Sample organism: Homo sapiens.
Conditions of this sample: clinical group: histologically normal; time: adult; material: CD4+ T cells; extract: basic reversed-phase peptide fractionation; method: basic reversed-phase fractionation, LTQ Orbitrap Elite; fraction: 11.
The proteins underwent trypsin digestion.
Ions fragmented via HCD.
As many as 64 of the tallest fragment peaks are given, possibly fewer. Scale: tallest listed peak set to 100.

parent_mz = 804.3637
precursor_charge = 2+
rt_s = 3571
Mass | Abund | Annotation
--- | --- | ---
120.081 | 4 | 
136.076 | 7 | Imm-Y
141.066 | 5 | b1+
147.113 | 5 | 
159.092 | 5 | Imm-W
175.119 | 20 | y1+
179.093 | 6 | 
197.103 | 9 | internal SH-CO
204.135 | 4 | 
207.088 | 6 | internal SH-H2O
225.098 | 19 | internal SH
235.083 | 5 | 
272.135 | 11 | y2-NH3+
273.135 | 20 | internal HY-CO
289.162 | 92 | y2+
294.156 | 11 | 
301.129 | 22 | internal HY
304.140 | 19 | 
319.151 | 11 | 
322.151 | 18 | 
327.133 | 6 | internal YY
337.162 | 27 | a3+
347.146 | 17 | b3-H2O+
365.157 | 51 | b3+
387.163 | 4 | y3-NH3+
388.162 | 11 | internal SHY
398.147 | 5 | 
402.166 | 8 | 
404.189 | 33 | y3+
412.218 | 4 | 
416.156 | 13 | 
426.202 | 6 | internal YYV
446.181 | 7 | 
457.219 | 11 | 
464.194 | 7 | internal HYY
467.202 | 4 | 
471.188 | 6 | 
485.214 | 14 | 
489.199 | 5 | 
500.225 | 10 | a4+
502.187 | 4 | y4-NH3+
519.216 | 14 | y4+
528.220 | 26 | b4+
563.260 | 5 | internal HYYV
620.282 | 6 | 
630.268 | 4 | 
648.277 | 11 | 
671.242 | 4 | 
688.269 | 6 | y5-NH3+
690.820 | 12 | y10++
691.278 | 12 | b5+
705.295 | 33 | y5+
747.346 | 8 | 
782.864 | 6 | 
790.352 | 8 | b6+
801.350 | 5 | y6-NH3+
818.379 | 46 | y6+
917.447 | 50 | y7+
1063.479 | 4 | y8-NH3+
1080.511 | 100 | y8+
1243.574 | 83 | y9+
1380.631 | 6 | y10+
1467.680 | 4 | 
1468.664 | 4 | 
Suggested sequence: (carb)-PSHYYVLWDDNR
Assignment confidence: confident
Other possibilities: none
Modified residues: carbamylation on the N-terminus | Calculated monoisotopic mass: 1606.7165 Da | Share of listed intensity explained: 79% | Cleavages seen: 11 of 11 | Order not fixed by the main ion series: none